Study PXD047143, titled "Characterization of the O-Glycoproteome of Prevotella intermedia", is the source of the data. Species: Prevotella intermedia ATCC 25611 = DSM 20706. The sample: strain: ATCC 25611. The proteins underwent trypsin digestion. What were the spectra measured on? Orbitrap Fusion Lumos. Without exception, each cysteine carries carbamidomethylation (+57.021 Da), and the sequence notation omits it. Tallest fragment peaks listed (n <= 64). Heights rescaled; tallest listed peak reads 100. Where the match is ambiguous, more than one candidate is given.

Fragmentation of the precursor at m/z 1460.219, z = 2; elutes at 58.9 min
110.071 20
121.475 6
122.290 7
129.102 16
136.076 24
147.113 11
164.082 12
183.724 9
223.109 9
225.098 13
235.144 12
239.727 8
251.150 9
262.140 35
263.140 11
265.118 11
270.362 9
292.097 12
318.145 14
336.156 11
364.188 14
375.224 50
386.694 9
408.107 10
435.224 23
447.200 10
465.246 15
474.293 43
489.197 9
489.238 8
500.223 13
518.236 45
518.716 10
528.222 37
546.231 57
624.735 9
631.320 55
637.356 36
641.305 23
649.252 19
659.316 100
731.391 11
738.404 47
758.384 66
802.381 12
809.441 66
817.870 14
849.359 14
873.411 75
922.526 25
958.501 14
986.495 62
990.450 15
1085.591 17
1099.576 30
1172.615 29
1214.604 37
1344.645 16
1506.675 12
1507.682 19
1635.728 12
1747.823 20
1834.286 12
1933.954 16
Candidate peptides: {"ASYSHLVDILDEM[Dioxidation]QISYIATYVIDK": "fairly confident"}
Formula: C131H203N29O44S; Bonds covered: 19 of 24
Peak labels:
- y1 +K, 147.113
- y2 +D, 262.140
- y3 +I, 375.224
- y4 +V, 474.293
- y5 +Y, 637.356
- y6 +T, 738.404
- y7 +A, 809.441
- y8 +I, 922.526
- y9 +Y, 1085.591
- y10 +S, 1172.615
- y16, 1933.954
- b5, 546.231
- b6 +L, 659.316
- b7 +V, 758.384
- b8 +D, 873.411
- b9 +I, 986.495
- b10 +L, 1099.576
- b11 +D, 1214.604
- b13 +EM[Dioxidation], 1506.675
- b14^2 +Q, 817.870
- b15 +I, 1747.823
- y1-H2O, 129.102
- b5-H2O, 528.222
- b6-H2O, 641.305
- b17-H2O^2, 990.450
- a5, 518.236
- a6, 631.320
- a9, 958.501
- internal SH, 225.098
- internal YV-CO, 235.144
- internal HL, 251.150
- internal YV, 263.140
- internal TY, 265.118
- internal M[Dioxidation]Q, 292.097
- internal ATY-H2O, 318.145
- internal ATY, 336.156
- internal ISY, 364.188
- internal DEM[Dioxidation], 408.107
- internal SYIA, 435.224
- internal HLVD, 465.246
- imm H, 110.071
- imm Y, 136.076
- b13 isotope, 1507.682